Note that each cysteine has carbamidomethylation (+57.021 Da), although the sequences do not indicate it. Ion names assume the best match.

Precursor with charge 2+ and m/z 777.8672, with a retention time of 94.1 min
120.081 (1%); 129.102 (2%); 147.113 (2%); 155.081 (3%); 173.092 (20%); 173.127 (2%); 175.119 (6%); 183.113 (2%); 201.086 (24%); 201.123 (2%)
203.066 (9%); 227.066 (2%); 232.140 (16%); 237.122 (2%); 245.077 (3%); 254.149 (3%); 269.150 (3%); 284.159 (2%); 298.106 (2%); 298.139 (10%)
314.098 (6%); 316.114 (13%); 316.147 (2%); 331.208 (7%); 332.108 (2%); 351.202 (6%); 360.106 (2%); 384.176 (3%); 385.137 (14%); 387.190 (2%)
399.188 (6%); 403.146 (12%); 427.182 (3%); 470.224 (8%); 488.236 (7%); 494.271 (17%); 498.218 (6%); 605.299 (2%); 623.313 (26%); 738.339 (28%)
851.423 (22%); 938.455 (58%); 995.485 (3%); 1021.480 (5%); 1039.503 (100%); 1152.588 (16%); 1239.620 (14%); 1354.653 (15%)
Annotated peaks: 173.09: a_2; 173.13: int SL-CO; 175.12: y_1; 183.11: int SL-H2O; 201.09: b_2; 201.12: int SL; 203.07: int DS; 227.07: int ED-H2O; 232.14: y_2; 245.08: int ED; 298.11: b_3-H2O; 298.14: int DSL-H2O; 314.10: int EDS-H2O; 316.11: b_3; 316.15: int DSL; 331.21: y_3; 332.11: int EDS; 385.14: b_4-H2O; 403.15: b_4; 494.27: y_4; 498.22: b_5-H2O; 605.30: y_5-H2O; 623.31: y_5; 738.34: y_6; 851.42: y_7; 938.46: y_8; 1039.50: y_9; 1152.59: y_10; 1239.62: y_11; 1354.65: y_12
Assignment: AEDSLTSLDEYVGR - 99%
Chemical formula: C65H103N17O27; Monoisotopic mass: 1553.7209 Da

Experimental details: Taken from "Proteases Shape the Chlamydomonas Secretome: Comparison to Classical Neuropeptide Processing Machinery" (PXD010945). The specimen is from Chlamydomonas reinhardtii. Conditions of this sample: material: soluble secretome of mating gametes; extract: SDS-PAGE gel slice, tryptic digest. Cleavage enzyme: trypsin. Spectrometer: Orbitrap Fusion.